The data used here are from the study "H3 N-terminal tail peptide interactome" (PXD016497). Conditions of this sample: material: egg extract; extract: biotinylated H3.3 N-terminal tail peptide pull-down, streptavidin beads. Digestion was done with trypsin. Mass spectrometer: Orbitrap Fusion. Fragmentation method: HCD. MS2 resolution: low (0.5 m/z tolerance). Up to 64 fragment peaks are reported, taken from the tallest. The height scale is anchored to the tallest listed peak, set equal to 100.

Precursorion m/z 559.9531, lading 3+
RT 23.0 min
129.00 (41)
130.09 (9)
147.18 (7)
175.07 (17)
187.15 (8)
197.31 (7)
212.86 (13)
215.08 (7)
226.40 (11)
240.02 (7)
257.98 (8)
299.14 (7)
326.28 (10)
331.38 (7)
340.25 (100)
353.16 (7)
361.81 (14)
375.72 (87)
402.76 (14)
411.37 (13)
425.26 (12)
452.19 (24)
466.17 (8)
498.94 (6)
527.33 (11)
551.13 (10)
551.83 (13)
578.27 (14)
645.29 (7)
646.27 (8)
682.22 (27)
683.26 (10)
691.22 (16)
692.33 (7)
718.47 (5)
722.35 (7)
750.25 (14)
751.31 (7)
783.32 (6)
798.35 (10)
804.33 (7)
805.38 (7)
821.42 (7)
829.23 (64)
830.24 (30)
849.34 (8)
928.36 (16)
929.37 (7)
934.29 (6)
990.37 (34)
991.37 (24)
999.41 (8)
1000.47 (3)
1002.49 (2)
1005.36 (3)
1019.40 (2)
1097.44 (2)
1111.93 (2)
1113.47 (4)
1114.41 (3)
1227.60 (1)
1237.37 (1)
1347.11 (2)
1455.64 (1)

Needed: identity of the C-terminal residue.
R = arginine.

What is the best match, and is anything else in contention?
1. SRAHLNAVFSEYQR (prob. 0.99)

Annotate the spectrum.
| m/z | ion |
|---|---|
| 340.25 | b(6)++ |
| 375.72 | b(7)++ |
| 829.23 | y(6) |
| 830.24 | y(6) isotope |
| 682.22 | y(5) |
| 452.19 | b(4) |
| 175.07 | y(1) |
| 928.36 | y(7) |
| 750.25 | b(7) |
| 361.81 | b(10)+++ |
| 578.27 | y(4)-NH3 |
| 425.26 | b(8)++ |
| 226.40 | b(4)++ |
| 683.26 | y(5) isotope |
| 999.41 | y(8) |
| 849.34 | b(8) |
| 466.17 | y(3) |
| 929.37 | y(7) isotope |
| 751.31 | b(7) isotope |
| 498.94 | b(9)++ |
| 1113.47 | y(9) |
| 1000.47 | y(8) isotope |
| 1114.41 | y(9) isotope |

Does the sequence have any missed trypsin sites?
The enzyme failed to cut after R2, giving a count of 1.